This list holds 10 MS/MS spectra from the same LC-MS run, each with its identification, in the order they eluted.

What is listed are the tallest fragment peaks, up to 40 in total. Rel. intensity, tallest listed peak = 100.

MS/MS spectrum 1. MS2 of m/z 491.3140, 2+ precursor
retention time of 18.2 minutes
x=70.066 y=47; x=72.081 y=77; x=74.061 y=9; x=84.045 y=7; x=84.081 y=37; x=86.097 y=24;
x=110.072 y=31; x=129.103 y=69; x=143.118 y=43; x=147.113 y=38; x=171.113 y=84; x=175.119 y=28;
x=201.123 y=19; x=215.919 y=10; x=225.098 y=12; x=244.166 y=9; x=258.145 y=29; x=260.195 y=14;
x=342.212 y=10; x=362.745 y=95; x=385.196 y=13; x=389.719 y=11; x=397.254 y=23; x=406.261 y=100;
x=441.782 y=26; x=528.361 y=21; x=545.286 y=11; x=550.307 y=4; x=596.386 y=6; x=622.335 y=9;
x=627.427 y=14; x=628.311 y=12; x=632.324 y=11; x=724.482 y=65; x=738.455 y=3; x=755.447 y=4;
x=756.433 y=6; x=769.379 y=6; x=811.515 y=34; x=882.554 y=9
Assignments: 147.113 is y1 +K | 244.166 is y2 +P | 528.361 is y4 +KR | 627.427 is y5 +V | 724.482 is y6 +P | 362.745 is y6^2+ | 811.515 is y7 +S | 406.261 is y7^2+ | 882.554 is y8 +A | 441.782 is y8^2+ | 171.113 is b2 +VA | 258.145 is b3 +S | 738.455 is b7 | 129.103 is y1-H2O | 397.254 is y7-H2O^2+ | 143.118 is a2 | 70.066 is immonium P | 72.081 is immonium V | 84.081 is immonium K-NH3
ID: VASPVKRPK
P(correct): 0.99

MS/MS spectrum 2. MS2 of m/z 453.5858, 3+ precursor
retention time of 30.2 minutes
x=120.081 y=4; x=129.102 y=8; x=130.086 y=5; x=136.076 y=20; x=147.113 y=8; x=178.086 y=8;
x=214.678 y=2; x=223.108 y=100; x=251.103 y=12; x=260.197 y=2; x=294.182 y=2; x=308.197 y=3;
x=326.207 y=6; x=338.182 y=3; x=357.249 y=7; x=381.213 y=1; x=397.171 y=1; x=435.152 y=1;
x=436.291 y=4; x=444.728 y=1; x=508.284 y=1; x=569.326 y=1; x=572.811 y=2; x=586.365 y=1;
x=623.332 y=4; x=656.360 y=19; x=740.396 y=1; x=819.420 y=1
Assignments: 147.113 is y1 +K | 294.182 is y2 +F | 381.213 is y3 +S | 508.284 is y8^2+ | 572.811 is y9^2+ +E | 623.332 is y10^2+ +T | 129.102 is y1-H2O | 130.086 is y1-NH3 | 120.081 is immonium F
ID: LTEIRHEVSFK
P(correct): 0.90

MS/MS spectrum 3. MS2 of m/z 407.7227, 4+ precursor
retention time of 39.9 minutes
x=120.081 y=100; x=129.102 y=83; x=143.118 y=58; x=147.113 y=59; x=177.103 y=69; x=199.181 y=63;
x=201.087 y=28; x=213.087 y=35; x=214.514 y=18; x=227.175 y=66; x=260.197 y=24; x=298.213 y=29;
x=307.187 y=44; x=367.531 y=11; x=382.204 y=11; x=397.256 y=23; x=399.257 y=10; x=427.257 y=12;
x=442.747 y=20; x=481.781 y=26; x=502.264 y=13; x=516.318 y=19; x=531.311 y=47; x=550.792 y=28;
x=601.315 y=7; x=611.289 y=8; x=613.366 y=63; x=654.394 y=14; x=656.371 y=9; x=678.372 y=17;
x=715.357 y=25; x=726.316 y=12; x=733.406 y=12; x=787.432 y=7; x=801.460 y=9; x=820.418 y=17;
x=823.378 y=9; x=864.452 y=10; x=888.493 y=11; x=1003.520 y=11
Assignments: 147.113 is y1 +K | 260.197 is y2 +I | 397.256 is y3 +H | 654.394 is y5 +EK | 801.460 is y6 +F | 888.493 is y7 +S | 1003.520 is y8 +D | 502.264 is y8^2+ | 550.792 is y9^2+ +P | 367.531 is y9^3+ | 601.315 is y10^2+ +T | 227.175 is b2 +IL | 298.213 is b3 +A | 427.257 is b4 +E | 129.102 is y1-H2O | 199.181 is a2 | 399.257 is a4 | 201.087 is internal-AE | 213.087 is internal-PD | 120.081 is immonium F
ID: ILAETPDSFEKHIK
P(correct): 0.99

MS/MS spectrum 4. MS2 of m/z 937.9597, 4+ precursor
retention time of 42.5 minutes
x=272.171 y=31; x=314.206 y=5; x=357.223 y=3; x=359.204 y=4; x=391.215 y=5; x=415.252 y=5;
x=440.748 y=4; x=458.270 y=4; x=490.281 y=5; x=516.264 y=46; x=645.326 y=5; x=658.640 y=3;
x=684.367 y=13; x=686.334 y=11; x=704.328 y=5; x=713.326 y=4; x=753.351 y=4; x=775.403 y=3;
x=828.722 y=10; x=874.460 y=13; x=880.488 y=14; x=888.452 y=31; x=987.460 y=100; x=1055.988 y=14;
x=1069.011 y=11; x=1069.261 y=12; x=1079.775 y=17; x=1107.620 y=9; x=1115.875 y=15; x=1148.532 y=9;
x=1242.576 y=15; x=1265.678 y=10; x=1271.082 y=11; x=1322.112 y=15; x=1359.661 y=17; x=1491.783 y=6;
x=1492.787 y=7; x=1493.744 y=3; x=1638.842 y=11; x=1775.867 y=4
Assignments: 645.326 is y6 | 516.264 is y9^2+ +TRE | 686.334 is y12^2+ +QPD | 987.460 is y18^2+ | 658.640 is y18^3+ | 1055.988 is y19^2+ +H | 704.328 is y19^3+ | 753.351 is y20^3+ +F | 1242.576 is y22^2+ +PE | 828.722 is y22^3+ | 1271.082 is y23^2+ +G | 357.223 is b3 +SIR | 458.270 is b4 +T | 684.367 is b6 +PE | 391.215 is b7^2+ +P | 880.488 is b8 +V | 440.748 is b8^2+ | 490.281 is b9^2+ +V | 1107.620 is b10 +Q | 1265.678 is b12 +TG | 1491.783 is b14 +PE | 1638.842 is b15 +F | 888.452 is b16^2+ +H | 1359.661 is b25^2+ | 1492.787 is b14 iso1
ID: SIRTPEPVVQTGPEFHPSTSTEQPDTREPSSQAR
P(correct): 0.90

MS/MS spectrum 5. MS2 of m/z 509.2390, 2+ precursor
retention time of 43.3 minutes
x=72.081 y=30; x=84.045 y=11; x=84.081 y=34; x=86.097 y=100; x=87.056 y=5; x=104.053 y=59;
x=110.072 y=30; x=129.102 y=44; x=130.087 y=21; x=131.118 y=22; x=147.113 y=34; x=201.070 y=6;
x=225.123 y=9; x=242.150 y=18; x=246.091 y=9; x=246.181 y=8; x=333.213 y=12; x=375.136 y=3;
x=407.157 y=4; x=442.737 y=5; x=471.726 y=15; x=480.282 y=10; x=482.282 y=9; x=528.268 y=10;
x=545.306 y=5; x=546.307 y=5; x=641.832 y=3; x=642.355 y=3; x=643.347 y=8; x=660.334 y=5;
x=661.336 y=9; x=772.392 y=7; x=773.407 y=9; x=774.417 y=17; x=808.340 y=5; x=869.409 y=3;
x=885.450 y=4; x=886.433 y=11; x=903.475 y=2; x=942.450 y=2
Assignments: 147.113 is y1 +K | 246.181 is y2 +V | 333.213 is y3 +S | 480.282 is y4 +F | 643.347 is y5 +Y | 772.392 is y6 +E | 886.433 is y7 +N | 246.091 is b2 +MN | 375.136 is b3 +E | 129.102 is y1-H2O | 130.087 is y1-NH3 | 869.409 is y7-NH3 | 407.157 is internal-NEY | 72.081 is immonium V | 84.045 is immonium E-H2O | 84.081 is immonium K-NH3 | 87.056 is immonium N | 104.053 is immonium M
ID: MNEYFSVK
P(correct): 0.99

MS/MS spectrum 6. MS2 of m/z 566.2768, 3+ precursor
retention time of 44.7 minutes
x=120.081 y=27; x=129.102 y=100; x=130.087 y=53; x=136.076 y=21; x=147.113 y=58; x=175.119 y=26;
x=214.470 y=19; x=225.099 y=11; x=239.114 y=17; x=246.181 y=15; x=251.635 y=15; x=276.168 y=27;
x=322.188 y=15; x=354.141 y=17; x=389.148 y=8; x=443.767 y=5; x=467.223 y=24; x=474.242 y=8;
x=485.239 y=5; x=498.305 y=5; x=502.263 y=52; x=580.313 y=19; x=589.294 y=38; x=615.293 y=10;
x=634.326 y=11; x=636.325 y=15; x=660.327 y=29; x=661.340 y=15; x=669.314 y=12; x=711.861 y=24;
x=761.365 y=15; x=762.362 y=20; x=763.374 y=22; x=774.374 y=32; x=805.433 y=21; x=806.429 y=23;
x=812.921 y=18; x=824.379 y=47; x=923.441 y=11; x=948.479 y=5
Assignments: 175.119 is y1 +R | 276.168 is y2 +T | 502.263 is y4 +PE | 251.635 is y4^2+ | 589.294 is y5 +S | 660.327 is y6 +A | 774.374 is y7 +N | 239.114 is b2 +TH | 354.141 is b3 +D | 467.223 is b4 +I | 580.313 is b5 +L | 824.379 is b7 +ED | 923.441 is b8 +V | 485.239 is y4-NH3
ID: THDILEDVNASPETR
P(correct): 0.99

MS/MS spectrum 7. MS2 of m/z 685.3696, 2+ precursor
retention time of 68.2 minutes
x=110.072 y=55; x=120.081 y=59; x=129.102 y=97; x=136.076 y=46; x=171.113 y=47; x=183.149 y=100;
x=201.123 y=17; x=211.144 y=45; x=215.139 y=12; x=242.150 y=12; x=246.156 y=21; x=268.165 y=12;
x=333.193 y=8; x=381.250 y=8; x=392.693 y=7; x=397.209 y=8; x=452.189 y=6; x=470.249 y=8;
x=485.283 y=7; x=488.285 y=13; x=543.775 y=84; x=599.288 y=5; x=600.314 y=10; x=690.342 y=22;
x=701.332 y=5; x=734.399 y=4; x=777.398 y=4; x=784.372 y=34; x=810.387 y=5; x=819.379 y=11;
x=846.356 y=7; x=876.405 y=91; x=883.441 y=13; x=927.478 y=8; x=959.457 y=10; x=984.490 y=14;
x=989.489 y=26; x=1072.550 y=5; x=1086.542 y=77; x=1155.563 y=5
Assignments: 246.156 is y2 +AR | 488.285 is y4 +LE | 690.342 is y6 +SD | 819.379 is y7 +E | 876.405 is y8 +G | 989.489 is y9 +I | 1086.542 is y10 +P | 543.775 is y10^2+ | 600.314 is y11^2+ +L | 171.113 is b2 +GL | 381.250 is b4 +LP | 268.165 is internal-PIG | 397.209 is internal-PIGE
ID: GLLPIGESDLEAR
P(correct): 0.99
Apparently also in the isolation window: AMDDGVKELLTVGQEHWK, 3+, precursor 686.01. Ions: 333.193 is y2 | 470.249 is y3 | 784.372 is y6 | 883.441 is y7 | 959.457 is b9 | 984.490 is y8

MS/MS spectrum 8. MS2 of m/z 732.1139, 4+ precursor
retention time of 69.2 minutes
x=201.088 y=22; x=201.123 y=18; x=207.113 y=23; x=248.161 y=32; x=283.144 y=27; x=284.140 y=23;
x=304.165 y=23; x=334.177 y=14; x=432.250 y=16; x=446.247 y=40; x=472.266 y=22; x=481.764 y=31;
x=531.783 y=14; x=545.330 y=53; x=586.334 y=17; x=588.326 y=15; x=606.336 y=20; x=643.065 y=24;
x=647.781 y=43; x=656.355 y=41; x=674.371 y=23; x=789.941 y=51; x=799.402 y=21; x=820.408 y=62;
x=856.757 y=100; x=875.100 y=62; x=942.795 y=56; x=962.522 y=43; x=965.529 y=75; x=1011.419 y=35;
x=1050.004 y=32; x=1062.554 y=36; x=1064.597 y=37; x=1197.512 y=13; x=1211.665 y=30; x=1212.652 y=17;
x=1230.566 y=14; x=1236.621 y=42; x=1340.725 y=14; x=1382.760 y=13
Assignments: 248.161 is y2 +TK | 545.330 is y5 +PSI | 674.371 is y6 +E | 965.529 is y8 +YK | 1064.597 is y9 +V | 1211.665 is y10 +F | 606.336 is y10^2+ | 799.402 is y13^2+ +EQE | 820.408 is y21^3+ | 942.795 is y24^3+ +GFY | 304.165 is b3 +VGF | 656.355 is y6-H2O | 1230.566 is b21-H2O^2+
ID: VGFYGTRFGDLDEQEFVYKEPSITK
P(correct): 0.90

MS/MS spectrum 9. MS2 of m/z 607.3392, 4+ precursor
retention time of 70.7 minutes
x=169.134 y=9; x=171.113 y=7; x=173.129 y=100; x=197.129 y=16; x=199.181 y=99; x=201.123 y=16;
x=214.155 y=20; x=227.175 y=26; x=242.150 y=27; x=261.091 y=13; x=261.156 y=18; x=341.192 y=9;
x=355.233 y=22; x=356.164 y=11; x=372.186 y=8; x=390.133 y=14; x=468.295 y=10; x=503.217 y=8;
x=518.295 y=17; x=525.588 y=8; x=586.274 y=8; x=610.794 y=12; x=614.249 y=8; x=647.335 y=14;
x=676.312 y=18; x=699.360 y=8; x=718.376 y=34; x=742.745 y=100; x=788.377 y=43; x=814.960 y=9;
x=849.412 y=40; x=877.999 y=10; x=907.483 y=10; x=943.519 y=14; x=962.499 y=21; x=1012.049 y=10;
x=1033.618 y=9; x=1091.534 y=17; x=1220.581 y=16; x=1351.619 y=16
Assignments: 341.192 is y3 +HGK | 586.274 is y5 +NM | 699.360 is y6 +L | 742.745 is y19^3+ | 201.123 is b2 +TV | 814.960 is b14^2+ | 173.129 is a2
ID: TVGVIVRLERETFQVLNMHGK
P(correct): 0.90
Apparently also in the isolation window: LIQLMEEIMAEKENK, 3+, precursor 606.98. Ions: 227.175 is b2 | 261.156 is y2 | 355.233 is b3 | 518.295 is y4 | 647.335 is y5 | 718.376 is y6 | 849.412 is y7 | 962.499 is y8 | 1091.534 is y9 | 1220.581 is y10 | 1351.619 is y11

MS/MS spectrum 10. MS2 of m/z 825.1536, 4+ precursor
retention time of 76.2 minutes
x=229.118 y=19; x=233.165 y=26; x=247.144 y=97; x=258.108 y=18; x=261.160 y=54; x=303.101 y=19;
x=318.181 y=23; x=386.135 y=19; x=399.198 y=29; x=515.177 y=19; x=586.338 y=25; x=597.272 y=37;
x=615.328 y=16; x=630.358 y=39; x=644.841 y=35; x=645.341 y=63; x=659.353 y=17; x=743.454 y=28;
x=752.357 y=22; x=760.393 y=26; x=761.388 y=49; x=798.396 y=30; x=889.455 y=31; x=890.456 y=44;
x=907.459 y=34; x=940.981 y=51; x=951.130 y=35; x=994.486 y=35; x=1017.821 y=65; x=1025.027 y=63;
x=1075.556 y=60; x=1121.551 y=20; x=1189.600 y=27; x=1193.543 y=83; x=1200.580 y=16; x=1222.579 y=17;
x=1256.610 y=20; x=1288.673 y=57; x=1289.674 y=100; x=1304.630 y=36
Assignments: 399.198 is y3 +HDK | 659.353 is y5 +FL | 760.393 is y6 +T | 907.459 is y7 +F | 1075.556 is y9 +PA | 1189.600 is y10 +N | 1304.630 is y11 +D | 798.396 is y13^2+ +YK | 951.130 is y25^3+ | 1017.821 is y27^3+ +AE | 247.144 is b2 +FV | 318.181 is b3 +A | 889.455 is y7-H2O | 258.108 is internal-AEG
ID: FVAEGGPELEKVAMEDYKDNPAFTFLHDK
P(correct): 0.90

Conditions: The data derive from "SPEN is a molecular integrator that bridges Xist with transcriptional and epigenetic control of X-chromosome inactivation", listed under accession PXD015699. The biological material was derived from Mus musculus. Sample details: material: nuclear extract; extract: GFP-trap immunoprecipitate. Digestion: trypsin. The instrument was Q Exactive HF-X, and the fragmentation method was HCD.